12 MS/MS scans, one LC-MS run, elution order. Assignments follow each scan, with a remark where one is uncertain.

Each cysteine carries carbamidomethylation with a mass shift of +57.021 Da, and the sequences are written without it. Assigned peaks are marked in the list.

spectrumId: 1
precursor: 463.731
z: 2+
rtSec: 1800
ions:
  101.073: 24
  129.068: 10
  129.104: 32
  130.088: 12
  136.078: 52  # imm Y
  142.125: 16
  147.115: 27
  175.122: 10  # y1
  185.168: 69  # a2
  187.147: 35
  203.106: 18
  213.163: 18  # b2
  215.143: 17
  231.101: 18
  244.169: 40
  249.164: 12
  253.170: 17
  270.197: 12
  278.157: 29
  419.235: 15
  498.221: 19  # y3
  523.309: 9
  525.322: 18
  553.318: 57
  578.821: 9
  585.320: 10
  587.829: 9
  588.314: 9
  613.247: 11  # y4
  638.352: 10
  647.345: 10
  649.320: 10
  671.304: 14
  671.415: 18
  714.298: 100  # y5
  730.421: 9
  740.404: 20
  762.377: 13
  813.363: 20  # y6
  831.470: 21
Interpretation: IVTDCYR (confidence 0.99)

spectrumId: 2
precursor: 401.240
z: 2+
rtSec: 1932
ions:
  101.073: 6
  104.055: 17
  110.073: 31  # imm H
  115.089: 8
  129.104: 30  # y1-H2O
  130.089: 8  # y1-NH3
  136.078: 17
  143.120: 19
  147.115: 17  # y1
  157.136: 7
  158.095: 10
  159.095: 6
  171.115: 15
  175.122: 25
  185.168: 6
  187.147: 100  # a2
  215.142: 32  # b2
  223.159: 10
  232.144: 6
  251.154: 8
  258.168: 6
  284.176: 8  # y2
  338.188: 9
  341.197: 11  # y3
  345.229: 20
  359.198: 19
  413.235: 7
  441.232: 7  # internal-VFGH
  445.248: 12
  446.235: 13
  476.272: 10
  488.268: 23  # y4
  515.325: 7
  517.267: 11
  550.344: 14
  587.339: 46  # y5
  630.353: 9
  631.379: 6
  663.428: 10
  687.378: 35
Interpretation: TLVFGHK (confidence 0.99)

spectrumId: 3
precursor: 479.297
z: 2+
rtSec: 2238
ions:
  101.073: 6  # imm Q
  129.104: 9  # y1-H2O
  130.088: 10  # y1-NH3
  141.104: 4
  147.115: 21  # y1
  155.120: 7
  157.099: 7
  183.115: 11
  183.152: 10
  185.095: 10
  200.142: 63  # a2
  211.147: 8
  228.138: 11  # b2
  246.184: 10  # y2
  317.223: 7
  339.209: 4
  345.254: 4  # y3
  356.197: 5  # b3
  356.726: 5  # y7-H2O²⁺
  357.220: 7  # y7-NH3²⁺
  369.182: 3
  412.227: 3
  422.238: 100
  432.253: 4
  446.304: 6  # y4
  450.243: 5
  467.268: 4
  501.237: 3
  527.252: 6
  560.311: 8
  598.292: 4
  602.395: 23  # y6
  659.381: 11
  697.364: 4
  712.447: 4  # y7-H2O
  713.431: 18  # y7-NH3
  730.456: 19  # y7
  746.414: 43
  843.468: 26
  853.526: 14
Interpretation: NLQGVTVVK (confidence 0.99)
Probably co-isolated: IPSVQDAVK, charge 2, m/z 478.78; its peaks: b2 (211.147) | y3 (317.223) | y4 (432.253) | y5 (560.311) | y6 (659.381) | y7 (746.414) | y8 (843.468)

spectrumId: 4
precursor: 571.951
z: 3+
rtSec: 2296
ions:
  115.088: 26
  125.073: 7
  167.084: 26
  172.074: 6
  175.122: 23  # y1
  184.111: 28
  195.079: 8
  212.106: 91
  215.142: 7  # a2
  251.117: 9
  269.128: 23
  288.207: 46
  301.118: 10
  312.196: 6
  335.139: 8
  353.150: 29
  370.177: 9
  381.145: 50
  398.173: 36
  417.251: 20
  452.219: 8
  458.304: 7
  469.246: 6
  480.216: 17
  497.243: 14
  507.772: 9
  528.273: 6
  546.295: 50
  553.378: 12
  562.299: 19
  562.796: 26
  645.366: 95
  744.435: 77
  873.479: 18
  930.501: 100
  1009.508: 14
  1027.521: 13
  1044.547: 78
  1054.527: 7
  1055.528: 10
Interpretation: IEMSMNQAGHNIAAAR (confidence 0.60)

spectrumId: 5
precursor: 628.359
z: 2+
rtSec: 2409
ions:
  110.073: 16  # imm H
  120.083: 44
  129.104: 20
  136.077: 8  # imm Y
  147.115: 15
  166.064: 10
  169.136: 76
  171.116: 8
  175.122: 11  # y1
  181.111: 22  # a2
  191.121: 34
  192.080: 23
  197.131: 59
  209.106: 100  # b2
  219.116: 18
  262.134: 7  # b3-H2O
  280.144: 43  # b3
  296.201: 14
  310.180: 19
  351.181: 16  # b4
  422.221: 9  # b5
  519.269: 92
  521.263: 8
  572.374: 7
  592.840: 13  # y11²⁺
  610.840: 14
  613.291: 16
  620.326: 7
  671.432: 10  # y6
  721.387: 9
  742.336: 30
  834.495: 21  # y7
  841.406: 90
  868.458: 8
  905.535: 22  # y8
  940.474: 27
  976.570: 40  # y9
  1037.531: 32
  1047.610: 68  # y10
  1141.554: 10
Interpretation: AHAAAYVLNAVR (confidence 0.99)
Probably co-isolated: IGDTFTVASSEK, charge 2, m/z 627.82; its peaks: y1 (147.115) | b2 (171.116) | y5 (521.263) | y7 (721.387) | y8 (868.458) | y11 (1141.554)

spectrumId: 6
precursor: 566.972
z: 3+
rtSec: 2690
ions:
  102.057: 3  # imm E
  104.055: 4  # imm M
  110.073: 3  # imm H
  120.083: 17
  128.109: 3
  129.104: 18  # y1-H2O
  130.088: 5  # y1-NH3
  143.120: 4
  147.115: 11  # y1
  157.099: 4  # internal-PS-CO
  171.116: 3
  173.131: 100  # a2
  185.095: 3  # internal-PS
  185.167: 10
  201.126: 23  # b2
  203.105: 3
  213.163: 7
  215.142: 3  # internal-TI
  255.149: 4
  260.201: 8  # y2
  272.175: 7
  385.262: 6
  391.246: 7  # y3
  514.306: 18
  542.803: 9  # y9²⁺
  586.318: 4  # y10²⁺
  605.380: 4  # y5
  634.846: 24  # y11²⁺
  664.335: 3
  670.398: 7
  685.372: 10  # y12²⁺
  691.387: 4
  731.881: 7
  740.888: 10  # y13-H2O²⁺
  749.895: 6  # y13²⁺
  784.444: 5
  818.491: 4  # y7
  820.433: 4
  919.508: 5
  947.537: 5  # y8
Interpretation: SLETPSHENVTIMLK (confidence 0.99)

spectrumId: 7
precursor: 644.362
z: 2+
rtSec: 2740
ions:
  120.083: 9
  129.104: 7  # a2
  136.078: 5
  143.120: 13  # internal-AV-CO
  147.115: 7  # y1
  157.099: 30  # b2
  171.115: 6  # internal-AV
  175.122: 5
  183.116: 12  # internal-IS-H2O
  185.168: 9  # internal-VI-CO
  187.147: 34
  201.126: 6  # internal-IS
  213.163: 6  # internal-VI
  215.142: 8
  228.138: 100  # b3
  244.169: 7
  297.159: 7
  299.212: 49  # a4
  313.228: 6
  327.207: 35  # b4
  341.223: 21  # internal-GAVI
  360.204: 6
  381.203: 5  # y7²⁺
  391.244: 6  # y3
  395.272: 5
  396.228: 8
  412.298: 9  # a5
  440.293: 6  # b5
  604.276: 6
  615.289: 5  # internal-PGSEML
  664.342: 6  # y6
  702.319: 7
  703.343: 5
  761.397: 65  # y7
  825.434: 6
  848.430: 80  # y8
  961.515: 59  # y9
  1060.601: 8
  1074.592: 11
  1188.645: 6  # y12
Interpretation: VGAVISPGSEMLK (confidence 0.99)

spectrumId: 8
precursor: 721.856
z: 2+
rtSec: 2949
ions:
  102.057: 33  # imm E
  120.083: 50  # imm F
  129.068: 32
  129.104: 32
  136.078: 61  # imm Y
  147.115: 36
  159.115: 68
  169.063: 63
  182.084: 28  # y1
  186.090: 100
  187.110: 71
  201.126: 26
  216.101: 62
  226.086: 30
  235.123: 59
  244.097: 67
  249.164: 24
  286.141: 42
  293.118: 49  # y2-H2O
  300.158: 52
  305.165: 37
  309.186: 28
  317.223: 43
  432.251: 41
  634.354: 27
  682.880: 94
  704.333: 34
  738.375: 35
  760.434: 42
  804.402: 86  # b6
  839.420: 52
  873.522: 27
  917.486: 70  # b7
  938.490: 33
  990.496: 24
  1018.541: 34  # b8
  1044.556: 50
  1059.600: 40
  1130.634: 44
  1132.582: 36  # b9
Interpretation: FRIEEEITNEY (confidence 0.99)

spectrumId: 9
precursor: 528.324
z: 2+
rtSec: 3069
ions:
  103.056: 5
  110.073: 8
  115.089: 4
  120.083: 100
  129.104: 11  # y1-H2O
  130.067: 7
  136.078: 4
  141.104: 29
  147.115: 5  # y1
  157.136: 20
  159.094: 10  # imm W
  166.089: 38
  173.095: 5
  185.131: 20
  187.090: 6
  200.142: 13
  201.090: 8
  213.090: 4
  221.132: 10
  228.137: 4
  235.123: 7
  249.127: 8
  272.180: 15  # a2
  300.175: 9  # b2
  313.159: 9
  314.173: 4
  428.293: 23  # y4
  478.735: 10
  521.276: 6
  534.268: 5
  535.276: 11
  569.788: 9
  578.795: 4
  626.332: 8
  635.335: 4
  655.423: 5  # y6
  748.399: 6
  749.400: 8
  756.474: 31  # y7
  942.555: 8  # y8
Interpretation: IWTNLPAIK (confidence 0.99)

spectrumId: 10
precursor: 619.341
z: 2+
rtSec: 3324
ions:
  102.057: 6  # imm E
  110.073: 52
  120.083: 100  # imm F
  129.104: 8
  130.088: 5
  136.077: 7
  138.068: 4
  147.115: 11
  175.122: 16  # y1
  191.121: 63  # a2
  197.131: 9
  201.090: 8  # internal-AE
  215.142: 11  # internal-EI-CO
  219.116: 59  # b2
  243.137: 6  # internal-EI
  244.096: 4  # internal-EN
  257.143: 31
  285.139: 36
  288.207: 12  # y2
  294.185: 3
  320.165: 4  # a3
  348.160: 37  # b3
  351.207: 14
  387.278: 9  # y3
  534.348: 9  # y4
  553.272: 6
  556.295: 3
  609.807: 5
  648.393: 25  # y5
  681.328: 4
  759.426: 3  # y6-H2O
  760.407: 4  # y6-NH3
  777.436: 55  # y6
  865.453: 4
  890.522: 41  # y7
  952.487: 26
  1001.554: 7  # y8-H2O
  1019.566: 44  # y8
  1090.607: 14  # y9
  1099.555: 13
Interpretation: FAEIENFVIR (confidence 0.99)

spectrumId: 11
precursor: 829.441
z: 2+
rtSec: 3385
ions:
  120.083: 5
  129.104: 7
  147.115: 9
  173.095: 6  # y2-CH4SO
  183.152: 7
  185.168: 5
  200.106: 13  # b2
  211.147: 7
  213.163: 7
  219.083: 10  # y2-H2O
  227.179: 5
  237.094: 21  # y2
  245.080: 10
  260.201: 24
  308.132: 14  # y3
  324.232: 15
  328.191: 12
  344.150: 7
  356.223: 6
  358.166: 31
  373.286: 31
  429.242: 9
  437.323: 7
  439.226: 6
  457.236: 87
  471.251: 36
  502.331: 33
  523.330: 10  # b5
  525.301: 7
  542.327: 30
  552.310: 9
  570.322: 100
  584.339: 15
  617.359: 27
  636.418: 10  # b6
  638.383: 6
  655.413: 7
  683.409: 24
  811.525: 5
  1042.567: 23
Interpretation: AQPILILNDGSEVAM(+15.99)A (confidence 0.90)

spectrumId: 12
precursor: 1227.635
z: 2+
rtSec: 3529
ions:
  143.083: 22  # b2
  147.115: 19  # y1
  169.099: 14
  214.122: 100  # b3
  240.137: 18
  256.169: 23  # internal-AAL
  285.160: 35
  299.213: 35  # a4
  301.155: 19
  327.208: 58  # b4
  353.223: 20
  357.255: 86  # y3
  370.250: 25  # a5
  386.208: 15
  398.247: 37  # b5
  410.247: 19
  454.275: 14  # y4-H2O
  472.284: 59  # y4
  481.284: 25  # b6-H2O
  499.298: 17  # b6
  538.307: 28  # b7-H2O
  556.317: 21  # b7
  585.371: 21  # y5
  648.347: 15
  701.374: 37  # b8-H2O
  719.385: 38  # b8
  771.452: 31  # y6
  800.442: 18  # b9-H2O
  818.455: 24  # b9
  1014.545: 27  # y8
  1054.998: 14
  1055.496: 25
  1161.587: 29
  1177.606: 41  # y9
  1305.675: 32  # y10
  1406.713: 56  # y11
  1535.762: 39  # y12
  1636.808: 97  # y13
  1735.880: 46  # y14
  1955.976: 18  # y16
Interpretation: AAALATGYVTETQYNEWIDPLK (confidence 0.99)

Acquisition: Sample details: material: bacterial cells; medium: meat simulation medium; time: exponential growth phase. Digestion of the proteins employed trypsin. Peptides were fragmented with HCD and the spectra were recorded on Q Exactive HF-X.